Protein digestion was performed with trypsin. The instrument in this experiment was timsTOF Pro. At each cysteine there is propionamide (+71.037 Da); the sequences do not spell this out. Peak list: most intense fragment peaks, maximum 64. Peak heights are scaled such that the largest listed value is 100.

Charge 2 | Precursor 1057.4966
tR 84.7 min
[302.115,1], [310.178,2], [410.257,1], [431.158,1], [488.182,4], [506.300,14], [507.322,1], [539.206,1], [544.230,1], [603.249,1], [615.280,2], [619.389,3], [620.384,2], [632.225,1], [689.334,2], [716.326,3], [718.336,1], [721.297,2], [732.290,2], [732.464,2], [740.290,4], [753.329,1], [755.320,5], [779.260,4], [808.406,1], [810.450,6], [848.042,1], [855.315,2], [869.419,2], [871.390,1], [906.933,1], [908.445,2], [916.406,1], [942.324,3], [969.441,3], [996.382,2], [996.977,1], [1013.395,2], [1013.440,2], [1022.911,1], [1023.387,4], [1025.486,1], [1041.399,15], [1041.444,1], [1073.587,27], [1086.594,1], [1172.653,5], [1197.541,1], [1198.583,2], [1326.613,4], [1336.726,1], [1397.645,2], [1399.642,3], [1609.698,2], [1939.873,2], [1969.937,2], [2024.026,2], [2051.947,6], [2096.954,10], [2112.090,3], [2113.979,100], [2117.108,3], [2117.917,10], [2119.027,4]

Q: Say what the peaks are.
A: 302.12 = b_2, 310.18 = y_2, 488.18 = b_4, 506.30 = y_4, 619.39 = y_5, 632.23 = b_6, 732.46 = y_6, 779.26 = b_7, 869.42 = y_15-H2O 2+, 906.93 = y_16 2+, 942.32 = b_8, 1023.39 = b_9-H2O, 1025.49 = precursor-CH4SO 2+, 1041.40 = b_9, 1073.59 = y_9, 1172.65 = y_10, 2113.98 = precursor

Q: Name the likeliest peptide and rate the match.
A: {"WDGEGSM[+15.9949]YVPEDLLPVYK": 0.99}

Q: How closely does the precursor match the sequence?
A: Using the theoretical m/z of 1057.4930, one obtains an error of +3.4 ppm.

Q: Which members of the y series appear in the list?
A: y2, y4, y5, y6, y9, y10 and y16.

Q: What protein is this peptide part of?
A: Pyridoxal kinase (PDXK, O00764), residues 120 to 137.

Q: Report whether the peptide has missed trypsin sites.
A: None.